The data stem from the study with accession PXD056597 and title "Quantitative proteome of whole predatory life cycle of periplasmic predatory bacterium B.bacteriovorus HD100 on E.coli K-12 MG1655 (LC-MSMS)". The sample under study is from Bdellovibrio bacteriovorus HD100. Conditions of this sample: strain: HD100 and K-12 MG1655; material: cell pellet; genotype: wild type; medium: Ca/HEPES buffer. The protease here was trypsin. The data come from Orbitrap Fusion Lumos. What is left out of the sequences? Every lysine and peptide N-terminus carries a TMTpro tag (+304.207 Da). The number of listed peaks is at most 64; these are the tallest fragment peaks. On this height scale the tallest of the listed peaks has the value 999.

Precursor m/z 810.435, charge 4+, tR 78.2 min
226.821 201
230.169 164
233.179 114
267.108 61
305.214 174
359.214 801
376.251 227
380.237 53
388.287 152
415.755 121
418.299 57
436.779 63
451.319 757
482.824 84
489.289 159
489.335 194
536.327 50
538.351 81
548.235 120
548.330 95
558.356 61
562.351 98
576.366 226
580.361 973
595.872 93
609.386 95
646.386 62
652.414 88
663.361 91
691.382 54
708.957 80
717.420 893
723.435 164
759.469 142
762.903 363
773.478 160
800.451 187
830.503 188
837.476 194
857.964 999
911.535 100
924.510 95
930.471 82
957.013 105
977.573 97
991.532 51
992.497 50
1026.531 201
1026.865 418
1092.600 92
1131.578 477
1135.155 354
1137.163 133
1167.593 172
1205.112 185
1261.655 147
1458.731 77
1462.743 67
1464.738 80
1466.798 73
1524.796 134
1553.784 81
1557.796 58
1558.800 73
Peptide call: ALSFNSQDKDPTSFDFLHEK
Match probability: 0.99
Modifications: only the fixed ones
Chemical formula: C128[13C]21H227N29[15N]6O44
Calculated monoisotopic mass: 3237.7128 Da
Cleavages seen: 16 of 19
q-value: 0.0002
Protein: SAM-dependent methyltransferase (Bd3292, Q6MI77)
Protein positions: 65-84
Measured neutral mass: 3237.711 Da
Peak labels:
internal HE: 267.108
cleaved tag: 305.214
y3++: 359.214
b1: 376.251
y4++: 415.755
y1: 451.319
y5++: 489.289
b2: 489.335
internal PTSFD: 548.235
b3-H2O: 558.356
y2-H2O: 562.351
b3: 576.366
y2: 580.361
internal DKD: 663.361
y12+++: 691.382
y3: 717.420
b4: 723.435
y10++: 762.903
b9++: 800.451
y4: 830.503
b5: 837.476
b10++: 857.964
b6: 924.510
b12++: 957.013
y5: 977.573
b13-H2O++: 991.532
y6: 1092.600
b15++: 1131.578
b8: 1167.593
b16++: 1205.112
b17++: 1261.655
y10: 1524.796